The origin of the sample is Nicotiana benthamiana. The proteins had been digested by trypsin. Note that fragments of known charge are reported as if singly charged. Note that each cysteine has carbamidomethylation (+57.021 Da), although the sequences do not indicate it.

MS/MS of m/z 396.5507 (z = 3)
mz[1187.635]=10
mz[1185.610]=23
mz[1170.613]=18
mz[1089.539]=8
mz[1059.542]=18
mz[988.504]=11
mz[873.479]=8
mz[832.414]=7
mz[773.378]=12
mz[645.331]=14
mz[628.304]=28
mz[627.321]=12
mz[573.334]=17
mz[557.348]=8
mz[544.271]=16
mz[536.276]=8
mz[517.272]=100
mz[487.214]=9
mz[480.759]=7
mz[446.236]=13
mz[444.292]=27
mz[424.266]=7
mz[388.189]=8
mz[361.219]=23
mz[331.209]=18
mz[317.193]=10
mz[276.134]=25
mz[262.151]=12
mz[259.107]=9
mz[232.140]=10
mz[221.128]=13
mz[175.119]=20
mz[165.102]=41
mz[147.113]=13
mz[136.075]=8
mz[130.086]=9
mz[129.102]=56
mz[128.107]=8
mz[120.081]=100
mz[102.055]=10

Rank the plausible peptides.
#1 KADGDKELVGR - confident

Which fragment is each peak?
444.29 -> y4, 175.12 -> y1, 1059.54 -> y10, 331.21 -> y3, 573.33 -> y5, 988.50 -> y9, 1187.64 -> p, 102.06 -> imm. E, 232.14 -> y2, 487.21 -> b5, 873.48 -> y8